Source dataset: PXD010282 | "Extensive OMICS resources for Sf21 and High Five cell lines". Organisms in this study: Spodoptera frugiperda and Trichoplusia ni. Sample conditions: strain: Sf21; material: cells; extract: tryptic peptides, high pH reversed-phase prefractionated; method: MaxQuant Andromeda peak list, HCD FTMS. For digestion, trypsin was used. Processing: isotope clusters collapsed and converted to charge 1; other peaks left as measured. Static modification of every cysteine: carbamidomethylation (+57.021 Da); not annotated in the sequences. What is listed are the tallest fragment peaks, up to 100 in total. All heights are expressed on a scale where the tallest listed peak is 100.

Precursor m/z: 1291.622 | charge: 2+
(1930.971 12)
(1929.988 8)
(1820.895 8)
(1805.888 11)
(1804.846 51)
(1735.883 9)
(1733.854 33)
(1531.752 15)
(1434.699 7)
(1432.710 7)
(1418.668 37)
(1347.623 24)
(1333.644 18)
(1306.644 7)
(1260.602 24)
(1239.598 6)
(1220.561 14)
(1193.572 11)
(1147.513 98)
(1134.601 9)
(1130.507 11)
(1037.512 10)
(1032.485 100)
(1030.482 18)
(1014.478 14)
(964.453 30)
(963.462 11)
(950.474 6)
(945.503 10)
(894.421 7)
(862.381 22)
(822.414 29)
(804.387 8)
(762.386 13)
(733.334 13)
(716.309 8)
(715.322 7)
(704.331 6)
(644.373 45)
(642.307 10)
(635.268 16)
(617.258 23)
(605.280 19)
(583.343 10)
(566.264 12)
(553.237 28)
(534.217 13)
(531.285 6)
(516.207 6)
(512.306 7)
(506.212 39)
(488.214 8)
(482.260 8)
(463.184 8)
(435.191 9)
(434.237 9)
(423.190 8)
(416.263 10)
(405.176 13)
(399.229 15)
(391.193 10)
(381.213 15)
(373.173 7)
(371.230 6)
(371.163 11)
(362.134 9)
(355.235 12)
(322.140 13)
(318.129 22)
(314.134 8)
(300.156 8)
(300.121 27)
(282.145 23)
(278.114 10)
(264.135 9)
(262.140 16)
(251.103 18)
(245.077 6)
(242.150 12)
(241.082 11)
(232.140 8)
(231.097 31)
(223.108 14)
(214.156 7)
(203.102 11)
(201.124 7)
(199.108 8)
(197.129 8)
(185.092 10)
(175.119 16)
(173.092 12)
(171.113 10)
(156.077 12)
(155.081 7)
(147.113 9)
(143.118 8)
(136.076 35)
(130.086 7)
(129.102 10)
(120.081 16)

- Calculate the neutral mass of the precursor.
  It comes to 2581.229 Da, via (m/z − 1.00728) × 2.

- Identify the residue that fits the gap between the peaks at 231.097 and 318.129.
  Spacing 87.032 -> serine (S), residue mass 87.032.

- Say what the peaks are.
  y9 1032.485
y10 1147.513
y4 506.212
y13 1418.668
immonium Y 136.076
b2 231.097
b3-H2O 300.121
y11 1260.602
y12 1347.623
int. TPT-H2O 282.145
b3 318.129
y7 862.381
y5 605.280
int. SY 251.103
b6-H2O 635.268
y2 262.140
y14 1531.752
int. SY-CO 223.108
y9-H2O 1014.478
int. SYA 322.140
b5-H2O 534.217
y6 733.334
int. AT 173.092
a2 203.102
int. GI 171.113
y1-H2O 129.102
int. PTTVLA 583.343
y1 147.113
int. TPT 300.156
int. SYAT 423.190
int. TP 199.108
b4-H2O 463.184
y18 1929.988
y6-NH3 716.309
int. GI-CO 143.118
y3-H2O 373.173
y6-H2O 715.322
int. AT-H2O 155.081
int. TV 201.124
y1-NH3 130.086
int. PTTVL 512.306
int. DE 245.077
int. VLAS 371.230

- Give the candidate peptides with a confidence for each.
  TESYATPTTVLASIN[+0.9840]GIEQVDEDK (prob. 99%)

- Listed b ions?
  b2 and b3.